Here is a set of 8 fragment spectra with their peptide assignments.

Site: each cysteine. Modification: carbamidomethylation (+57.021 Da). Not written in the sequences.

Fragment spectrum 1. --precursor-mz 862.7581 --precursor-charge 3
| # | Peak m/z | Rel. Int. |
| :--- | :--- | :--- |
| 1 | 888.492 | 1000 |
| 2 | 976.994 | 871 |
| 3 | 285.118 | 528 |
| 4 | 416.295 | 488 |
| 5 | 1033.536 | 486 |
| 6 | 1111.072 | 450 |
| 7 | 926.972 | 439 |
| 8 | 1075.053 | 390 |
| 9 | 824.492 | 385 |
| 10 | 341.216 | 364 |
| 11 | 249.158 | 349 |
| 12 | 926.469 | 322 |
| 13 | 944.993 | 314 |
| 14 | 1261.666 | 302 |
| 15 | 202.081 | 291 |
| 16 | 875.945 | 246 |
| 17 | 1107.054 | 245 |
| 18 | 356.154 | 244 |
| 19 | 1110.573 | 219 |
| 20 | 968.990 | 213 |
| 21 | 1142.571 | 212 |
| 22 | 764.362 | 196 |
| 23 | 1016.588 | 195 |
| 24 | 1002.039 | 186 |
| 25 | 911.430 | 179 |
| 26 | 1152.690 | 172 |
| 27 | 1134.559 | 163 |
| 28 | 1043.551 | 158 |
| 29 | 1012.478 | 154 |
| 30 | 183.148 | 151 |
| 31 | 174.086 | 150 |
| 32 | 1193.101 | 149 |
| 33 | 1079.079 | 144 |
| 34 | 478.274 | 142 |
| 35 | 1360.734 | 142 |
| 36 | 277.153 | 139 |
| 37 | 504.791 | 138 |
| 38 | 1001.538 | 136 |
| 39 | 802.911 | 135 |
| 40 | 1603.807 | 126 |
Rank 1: NSTAM(ox)LTTFNEVNMKPIM(ox)DLRK (99%)
Mods: oxidation on M5 and oxidation on M18
Molecular formula: C109H184N30O36S3
Calculated monoisotopic mass: 2585.2652 Da
Marked peaks:
| m/z | ion |
|---|---|
| 174.09 | a(2) |
| 202.08 | b(2) |
| 285.12 | b(3)-18 |
| 356.15 | b(4)-18 |
| 416.30 | y(3) |
| 824.49 | y(7)-64 |
| 875.95 | y(14)^2 |
| 888.49 | y(7) |
| 926.47 | y(15)^2 |
| 926.97 | y(15)^2 isotope |
| 944.99 | y(16)-64^2 |
| 976.99 | y(16)^2 |
| 1001.54 | y(17)-64^2 |
| 1002.04 | y(17)-64^2 isotope |
| 1016.59 | y(8) |
| 1033.54 | y(17)^2 |
| 1075.05 | y(18)-64^2 |
| 1107.05 | y(18)^2 |
| 1110.57 | y(19)-64^2 |
| 1111.07 | y(19)-64^2 isotope |
| 1142.57 | y(19)^2 |
| 1193.10 | y(20)^2 |
| 1261.67 | y(10) |
| 1360.73 | y(11) |
| 1603.81 | y(13) |

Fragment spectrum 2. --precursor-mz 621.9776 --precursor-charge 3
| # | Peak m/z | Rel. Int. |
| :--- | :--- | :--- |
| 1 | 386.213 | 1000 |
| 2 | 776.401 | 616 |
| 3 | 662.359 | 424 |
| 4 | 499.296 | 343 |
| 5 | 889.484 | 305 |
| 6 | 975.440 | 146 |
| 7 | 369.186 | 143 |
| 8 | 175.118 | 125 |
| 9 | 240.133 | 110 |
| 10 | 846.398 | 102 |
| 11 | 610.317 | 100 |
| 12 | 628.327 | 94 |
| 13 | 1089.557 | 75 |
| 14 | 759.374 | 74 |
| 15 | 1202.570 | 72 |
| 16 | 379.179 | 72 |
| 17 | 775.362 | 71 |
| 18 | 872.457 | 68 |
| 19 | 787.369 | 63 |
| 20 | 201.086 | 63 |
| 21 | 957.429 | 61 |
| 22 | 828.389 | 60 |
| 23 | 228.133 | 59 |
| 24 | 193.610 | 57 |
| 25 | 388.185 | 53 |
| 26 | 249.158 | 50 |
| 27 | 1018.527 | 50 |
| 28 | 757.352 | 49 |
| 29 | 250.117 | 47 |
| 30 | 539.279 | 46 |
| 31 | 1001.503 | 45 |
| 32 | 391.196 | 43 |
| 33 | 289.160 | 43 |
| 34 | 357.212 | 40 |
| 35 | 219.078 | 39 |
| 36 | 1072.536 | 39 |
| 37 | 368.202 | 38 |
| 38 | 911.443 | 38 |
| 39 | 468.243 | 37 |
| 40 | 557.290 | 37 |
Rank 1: EKVEAAM(ox)AELNYIPNR (99%)
Mods: oxidation on M7
Molecular formula: C80H130N22O27S
Calculated monoisotopic mass: 1862.9196 Da
Marked peaks:
| m/z | ion |
|---|---|
| 175.12 | y(1) |
| 193.61 | y(3)^2 |
| 201.09 | internal EA |
| 219.08 | internal AM(ox) |
| 228.13 | internal LN |
| 240.13 | b(2)-18 |
| 289.16 | y(2) |
| 357.21 | b(3) |
| 368.20 | y(3)-18 |
| 369.19 | y(3)-17 |
| 379.18 | b(7)-18^2 |
| 386.21 | y(3) |
| 388.19 | b(7)^2 |
| 391.20 | internal LNY |
| 468.24 | b(4)-18 |
| 499.30 | y(4) |
| 539.28 | b(5)-18 |
| 557.29 | b(5) |
| 610.32 | b(6)-18 |
| 628.33 | b(6) |
| 662.36 | y(5) |
| 757.35 | b(7)-18 |
| 759.37 | y(6)-17 |
| 775.36 | b(7) |
| 776.40 | y(6) |
| 828.39 | b(8)-18 |
| 846.40 | b(8) |
| 872.46 | y(7)-17 |
| 889.48 | y(7) |
| 911.44 | b(9)-64 |
| 957.43 | b(9)-18 |
| 975.44 | b(9) |
| 1001.50 | y(8)-17 |
| 1018.53 | y(8) |
| 1072.54 | y(9)-17 |
| 1089.56 | y(9) |
| 1202.57 | b(11) |

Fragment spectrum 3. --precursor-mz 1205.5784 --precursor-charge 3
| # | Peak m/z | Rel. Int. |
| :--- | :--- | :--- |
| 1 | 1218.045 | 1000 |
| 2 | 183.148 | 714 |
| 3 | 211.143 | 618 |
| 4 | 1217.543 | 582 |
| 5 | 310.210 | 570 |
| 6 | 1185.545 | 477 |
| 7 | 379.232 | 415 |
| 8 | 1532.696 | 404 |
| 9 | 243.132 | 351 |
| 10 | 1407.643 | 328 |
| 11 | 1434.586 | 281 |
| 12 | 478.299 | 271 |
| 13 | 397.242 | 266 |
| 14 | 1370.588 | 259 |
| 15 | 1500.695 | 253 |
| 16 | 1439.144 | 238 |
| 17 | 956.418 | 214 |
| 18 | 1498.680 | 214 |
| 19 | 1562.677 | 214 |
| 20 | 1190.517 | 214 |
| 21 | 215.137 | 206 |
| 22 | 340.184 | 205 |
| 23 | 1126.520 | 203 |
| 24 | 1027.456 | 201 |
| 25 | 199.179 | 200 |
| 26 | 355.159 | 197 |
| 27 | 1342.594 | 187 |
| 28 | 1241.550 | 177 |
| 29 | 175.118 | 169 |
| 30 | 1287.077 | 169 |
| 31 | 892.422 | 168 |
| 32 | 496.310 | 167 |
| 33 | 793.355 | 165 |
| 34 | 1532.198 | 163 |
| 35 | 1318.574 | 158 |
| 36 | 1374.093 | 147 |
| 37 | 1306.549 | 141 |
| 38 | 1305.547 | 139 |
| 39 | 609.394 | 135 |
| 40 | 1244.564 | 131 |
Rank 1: LEPIVSVLQSDPEQFEQLKEDYAYSQQM(ox)QR (90%)
Mods: oxidation on M28
Molecular formula: C158H244N40O55S
Calculated monoisotopic mass: 3613.7246 Da
Marked peaks:
| m/z | ion |
|---|---|
| 175.12 | y(1) |
| 215.14 | a(2) |
| 243.13 | b(2) |
| 310.21 | internal PIV |
| 340.18 | b(3) |
| 355.16 | internal PEQ |
| 397.24 | internal PIVS |
| 496.31 | internal PIVSV |
| 609.39 | internal PIVSVL |
| 793.36 | y(6) |
| 892.42 | y(7)-64 |
| 956.42 | y(7) |
| 1027.46 | y(8) |
| 1126.52 | y(9)-64 |
| 1185.55 | y(19)-64^2 |
| 1190.52 | y(9) |
| 1217.54 | y(19)^2 |
| 1218.05 | y(19)^2 isotope |
| 1241.55 | y(10)-64 |
| 1305.55 | y(10) |
| 1306.55 | y(10) isotope |
| 1318.57 | y(21)^2 |
| 1370.59 | y(11)-64 |
| 1374.09 | y(22)-17^2 |
| 1434.59 | y(11) |
| 1439.14 | y(23)^2 |
| 1498.68 | y(12)-64 |
| 1532.20 | y(25)^2 |
| 1532.70 | y(25)^2 isotope |
| 1562.68 | y(12) |

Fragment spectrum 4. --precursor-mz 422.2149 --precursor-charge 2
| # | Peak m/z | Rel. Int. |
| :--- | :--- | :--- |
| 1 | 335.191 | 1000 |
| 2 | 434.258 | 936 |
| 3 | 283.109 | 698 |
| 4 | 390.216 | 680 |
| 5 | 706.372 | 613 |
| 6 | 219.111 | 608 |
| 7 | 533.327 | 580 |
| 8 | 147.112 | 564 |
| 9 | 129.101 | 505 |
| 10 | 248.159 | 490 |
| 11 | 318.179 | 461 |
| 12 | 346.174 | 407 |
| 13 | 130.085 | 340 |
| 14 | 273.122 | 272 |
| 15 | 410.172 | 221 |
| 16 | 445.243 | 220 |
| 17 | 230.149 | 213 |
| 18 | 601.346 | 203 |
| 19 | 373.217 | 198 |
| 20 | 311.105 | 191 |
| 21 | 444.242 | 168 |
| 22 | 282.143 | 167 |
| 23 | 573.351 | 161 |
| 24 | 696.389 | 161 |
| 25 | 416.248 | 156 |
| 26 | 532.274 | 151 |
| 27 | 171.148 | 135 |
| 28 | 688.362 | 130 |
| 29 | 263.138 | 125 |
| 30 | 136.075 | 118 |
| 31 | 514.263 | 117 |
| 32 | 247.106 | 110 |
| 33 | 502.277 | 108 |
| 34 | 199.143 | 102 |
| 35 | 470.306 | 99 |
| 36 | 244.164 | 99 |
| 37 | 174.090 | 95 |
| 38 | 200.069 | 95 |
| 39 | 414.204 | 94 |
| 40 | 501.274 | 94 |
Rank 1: M(ox)YVVSTK (99%)
Mods: oxidation on M1
Molecular formula: C37H62N8O12S
Calculated monoisotopic mass: 842.4208 Da
Marked peaks:
| m/z | ion |
|---|---|
| 129.10 | y(1)-18 |
| 130.09 | y(1)-17 |
| 136.08 | immonium Y |
| 147.11 | y(1) |
| 171.15 | internal VV-28 |
| 199.14 | internal VV |
| 230.15 | y(2)-18 |
| 247.11 | b(2)-64 |
| 248.16 | y(2) |
| 263.14 | internal YV |
| 283.11 | a(2) |
| 311.11 | b(2) |
| 335.19 | y(3) |
| 346.17 | b(3)-64 |
| 390.22 | p-64^2 |
| 410.17 | b(3) |
| 416.25 | y(4)-18 |
| 434.26 | y(4) |
| 445.24 | b(4)-64 |
| 532.27 | b(5)-64 |
| 533.33 | y(5) |
| 696.39 | y(6) |

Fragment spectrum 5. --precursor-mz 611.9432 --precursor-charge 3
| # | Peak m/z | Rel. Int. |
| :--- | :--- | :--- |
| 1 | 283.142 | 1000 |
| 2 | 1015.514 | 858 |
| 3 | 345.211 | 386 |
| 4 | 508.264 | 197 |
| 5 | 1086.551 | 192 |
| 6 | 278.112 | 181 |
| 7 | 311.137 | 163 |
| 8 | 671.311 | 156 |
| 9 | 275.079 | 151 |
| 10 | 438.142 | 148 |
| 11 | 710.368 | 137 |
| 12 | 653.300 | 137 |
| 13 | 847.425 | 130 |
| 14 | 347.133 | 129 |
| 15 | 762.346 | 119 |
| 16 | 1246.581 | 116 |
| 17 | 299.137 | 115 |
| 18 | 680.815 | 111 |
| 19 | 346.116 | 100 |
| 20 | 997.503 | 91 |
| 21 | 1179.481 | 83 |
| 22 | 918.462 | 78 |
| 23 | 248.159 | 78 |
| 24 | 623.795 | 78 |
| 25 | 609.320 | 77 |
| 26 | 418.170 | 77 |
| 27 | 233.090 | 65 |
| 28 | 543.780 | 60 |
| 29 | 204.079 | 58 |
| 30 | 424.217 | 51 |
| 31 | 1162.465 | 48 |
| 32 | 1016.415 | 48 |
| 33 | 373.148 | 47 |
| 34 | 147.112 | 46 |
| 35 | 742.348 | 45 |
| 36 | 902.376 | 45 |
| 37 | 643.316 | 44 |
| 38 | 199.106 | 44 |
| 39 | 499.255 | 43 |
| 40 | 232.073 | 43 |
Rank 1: FYYNCAPAHTTYPTK (99%)
Mods: only the fixed ones
Molecular formula: C85H116N20O24S
Calculated monoisotopic mass: 1832.8192 Da
Marked peaks:
| m/z | ion |
|---|---|
| 147.11 | y(1) |
| 199.11 | internal PT |
| 204.08 | internal CA-28 |
| 232.07 | internal CA |
| 248.16 | y(2) |
| 275.08 | internal NC |
| 278.11 | internal YN |
| 283.14 | a(2) |
| 311.14 | b(2) |
| 345.21 | y(3) |
| 346.12 | internal NCA |
| 424.22 | y(7)^2 |
| 438.14 | internal YNC |
| 499.26 | y(9)-18^2 |
| 508.26 | y(9)^2 |
| 543.78 | y(10)^2 |
| 609.32 | y(5) |
| 623.80 | y(11)^2 |
| 671.31 | internal PAHTTY |
| 680.82 | y(12)^2 |
| 710.37 | y(6) |
| 762.35 | y(13)^2 |
| 847.43 | y(7) |
| 918.46 | y(8) |
| 997.50 | y(9)-18 |
| 1015.51 | y(9) |
| 1086.55 | y(10) |
| 1246.58 | y(11) |

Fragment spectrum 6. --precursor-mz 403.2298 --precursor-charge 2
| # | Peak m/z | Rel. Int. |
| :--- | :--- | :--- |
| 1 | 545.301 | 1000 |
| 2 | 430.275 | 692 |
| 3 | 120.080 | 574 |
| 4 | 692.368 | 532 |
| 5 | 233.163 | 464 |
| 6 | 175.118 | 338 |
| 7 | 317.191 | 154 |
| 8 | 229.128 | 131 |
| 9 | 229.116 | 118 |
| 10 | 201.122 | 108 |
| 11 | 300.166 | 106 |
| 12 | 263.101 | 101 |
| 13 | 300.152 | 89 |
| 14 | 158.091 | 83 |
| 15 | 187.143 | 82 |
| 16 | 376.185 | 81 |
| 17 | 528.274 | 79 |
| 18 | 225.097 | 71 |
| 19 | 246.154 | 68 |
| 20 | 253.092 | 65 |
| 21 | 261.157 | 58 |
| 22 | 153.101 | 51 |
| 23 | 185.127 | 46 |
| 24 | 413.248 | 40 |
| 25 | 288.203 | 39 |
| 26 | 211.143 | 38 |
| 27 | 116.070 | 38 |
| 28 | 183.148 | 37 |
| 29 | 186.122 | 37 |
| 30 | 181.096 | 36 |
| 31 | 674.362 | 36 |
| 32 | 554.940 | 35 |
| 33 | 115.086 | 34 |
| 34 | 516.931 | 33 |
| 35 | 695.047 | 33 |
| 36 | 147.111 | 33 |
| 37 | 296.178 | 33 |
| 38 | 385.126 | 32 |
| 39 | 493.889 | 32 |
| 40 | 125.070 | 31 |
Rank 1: LFDLAAR (99%)
Mods: none
Molecular formula: C37H60N10O10
Calculated monoisotopic mass: 804.4494 Da
Marked peaks:
| m/z | ion |
|---|---|
| 120.08 | immonium F |
| 158.09 | y(1)-17 |
| 175.12 | y(1) |
| 185.13 | internal LA |
| 201.12 | internal DL-28 |
| 229.12 | internal DL |
| 229.13 | y(2)-17 |
| 233.16 | a(2) |
| 246.15 | y(2) |
| 261.16 | b(2) |
| 263.10 | internal FD |
| 300.15 | internal DLA |
| 300.17 | y(3)-17 |
| 317.19 | y(3) |
| 376.19 | b(3) |
| 413.25 | y(4)-17 |
| 430.28 | y(4) |
| 528.27 | y(5)-17 |
| 545.30 | y(5) |
| 674.36 | y(6)-18 |
| 692.37 | y(6) |

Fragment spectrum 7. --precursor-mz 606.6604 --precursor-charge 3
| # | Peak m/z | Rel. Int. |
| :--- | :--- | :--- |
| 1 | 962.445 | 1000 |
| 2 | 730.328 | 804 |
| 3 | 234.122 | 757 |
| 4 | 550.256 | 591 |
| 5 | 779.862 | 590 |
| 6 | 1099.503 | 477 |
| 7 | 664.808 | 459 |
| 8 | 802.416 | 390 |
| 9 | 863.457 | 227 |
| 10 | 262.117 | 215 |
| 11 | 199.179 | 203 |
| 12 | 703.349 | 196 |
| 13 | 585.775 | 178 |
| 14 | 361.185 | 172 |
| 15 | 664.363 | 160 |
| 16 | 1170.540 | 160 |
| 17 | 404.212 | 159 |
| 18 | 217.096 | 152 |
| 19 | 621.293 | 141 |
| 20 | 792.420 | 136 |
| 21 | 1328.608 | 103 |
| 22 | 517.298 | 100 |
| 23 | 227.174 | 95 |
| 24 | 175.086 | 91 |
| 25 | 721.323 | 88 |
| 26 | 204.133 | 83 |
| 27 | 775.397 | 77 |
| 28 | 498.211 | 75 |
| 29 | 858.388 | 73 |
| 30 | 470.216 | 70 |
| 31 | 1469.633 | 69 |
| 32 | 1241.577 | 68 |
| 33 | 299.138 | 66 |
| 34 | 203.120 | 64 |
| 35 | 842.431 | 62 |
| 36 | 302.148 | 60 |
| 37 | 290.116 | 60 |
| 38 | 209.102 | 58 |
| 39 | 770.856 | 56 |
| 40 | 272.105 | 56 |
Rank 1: IISATNQNLAQFIAEGK (99%)
Mods: none
Molecular formula: C80H132N22O26
Calculated monoisotopic mass: 1816.9683 Da
Marked peaks:
| m/z | ion |
|---|---|
| 199.18 | a(2) |
| 204.13 | y(2) |
| 227.17 | b(2) |
| 404.21 | y(4) |
| 517.30 | y(5) |
| 664.36 | y(6) |
| 775.40 | y(7)-17 |
| 792.42 | y(7) |
| 842.43 | b(8) |
| 863.46 | y(8) |

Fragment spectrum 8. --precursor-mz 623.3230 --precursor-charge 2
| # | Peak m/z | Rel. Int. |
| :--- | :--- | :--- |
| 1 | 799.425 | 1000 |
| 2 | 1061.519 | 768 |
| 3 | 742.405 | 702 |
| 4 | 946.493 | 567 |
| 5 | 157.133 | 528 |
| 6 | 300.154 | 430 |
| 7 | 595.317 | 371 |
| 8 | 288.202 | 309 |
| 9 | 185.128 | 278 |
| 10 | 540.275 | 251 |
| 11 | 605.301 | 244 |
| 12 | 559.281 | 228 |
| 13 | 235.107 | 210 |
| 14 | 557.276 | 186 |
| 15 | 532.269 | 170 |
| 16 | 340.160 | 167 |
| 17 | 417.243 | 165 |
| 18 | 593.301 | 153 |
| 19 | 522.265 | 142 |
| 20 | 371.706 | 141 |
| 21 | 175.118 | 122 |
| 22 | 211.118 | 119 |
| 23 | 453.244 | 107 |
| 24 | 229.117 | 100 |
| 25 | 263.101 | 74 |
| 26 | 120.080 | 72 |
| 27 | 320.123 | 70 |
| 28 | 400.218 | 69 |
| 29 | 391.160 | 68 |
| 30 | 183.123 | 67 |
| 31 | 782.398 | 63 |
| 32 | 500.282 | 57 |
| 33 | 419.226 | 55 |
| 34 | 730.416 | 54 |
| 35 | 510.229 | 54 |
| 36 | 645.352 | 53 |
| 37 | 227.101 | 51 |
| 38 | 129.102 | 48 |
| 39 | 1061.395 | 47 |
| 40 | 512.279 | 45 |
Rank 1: ALDFGPIDELR (99%)
Mods: none
Molecular formula: C56H88N14O18
Calculated monoisotopic mass: 1244.6401 Da
Marked peaks:
| m/z | ion |
|---|---|
| 120.08 | immonium F |
| 157.13 | a(2) |
| 175.12 | y(1) |
| 185.13 | b(2) |
| 229.12 | internal LD |
| 235.11 | internal DF-28 |
| 263.10 | internal DF |
| 288.20 | y(2) |
| 300.15 | b(3) |
| 320.12 | internal DFG |
| 371.71 | y(6)^2 |
| 400.22 | y(7)^2 |
| 417.24 | y(3) |
| 532.27 | y(4) |
| 645.35 | y(5) |
| 742.41 | y(6) |
| 782.40 | y(7)-17 |
| 799.43 | y(7) |
| 946.49 | y(8) |
| 1061.52 | y(9) |

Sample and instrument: The peptides come from proteins digested with trypsin. These are HCD spectra acquired on Orbitrap Fusion Lumos.